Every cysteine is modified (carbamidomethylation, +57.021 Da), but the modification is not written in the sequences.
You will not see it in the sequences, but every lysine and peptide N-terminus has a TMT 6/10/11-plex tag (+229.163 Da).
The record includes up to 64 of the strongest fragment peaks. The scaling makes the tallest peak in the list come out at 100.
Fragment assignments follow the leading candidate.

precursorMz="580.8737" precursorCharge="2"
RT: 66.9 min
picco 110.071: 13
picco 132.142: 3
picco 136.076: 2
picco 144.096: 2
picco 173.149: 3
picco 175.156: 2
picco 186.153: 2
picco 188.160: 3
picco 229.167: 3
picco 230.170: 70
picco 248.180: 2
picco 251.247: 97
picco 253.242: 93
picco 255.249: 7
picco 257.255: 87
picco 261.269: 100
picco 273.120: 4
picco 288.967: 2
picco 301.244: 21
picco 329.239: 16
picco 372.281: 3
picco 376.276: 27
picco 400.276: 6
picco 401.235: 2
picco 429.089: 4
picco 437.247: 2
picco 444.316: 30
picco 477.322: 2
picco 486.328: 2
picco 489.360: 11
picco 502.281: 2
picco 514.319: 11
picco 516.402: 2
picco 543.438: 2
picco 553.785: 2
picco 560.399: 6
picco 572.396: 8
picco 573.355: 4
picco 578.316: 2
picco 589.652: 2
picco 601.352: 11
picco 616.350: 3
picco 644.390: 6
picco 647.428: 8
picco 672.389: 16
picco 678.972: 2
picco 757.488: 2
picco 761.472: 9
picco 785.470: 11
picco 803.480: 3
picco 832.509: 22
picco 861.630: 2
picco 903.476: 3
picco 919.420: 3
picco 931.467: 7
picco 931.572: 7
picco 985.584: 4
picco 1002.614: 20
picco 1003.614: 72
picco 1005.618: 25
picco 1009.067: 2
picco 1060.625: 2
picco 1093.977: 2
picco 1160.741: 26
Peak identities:
  376.276 y1
  489.360 y2
  560.399 y3
  647.428 y4
  761.472 y5
  832.509 y6
  329.239 b1
  400.276 b2
  514.319 b3
  601.352 b4
  672.389 b5
  785.470 b6
  301.244 a1
  372.281 a2
  486.328 a3
  573.355 a4
  644.390 a5
  1160.741 prec
  230.170 tag ion
Best candidate: VANSAIK, confident, 99%
Molecular formula: C46[13C]8H95N11[15N]2O14; Matched intensity: 31%; Bond coverage: 6 of 6; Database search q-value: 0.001; Source protein: Uncharacterized protein (MGAL_10B046794, A0A8B6H4Z2); Location: 447-453; Organism: Mytilus galloprovincialis; Observed mass: 1159.733 Da; Order not fixed by the main ion series: none

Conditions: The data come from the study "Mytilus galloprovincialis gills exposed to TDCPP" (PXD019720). Species: Mytilus galloprovincialis. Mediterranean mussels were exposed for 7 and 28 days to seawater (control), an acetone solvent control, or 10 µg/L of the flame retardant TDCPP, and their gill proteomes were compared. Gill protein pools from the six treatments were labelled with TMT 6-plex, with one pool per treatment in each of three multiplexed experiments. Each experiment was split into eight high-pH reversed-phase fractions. Conditions of this sample: run type: fraction series; material: gills; mixed conditions: control, solvent control (acetone) and TDCPP 10 µg/L at 7 and 28 days; extract: high pH reversed-phase peptide fraction; fraction: fraction 6. The proteins were cleaved with trypsin. The instrument in this experiment was LTQ Orbitrap Elite.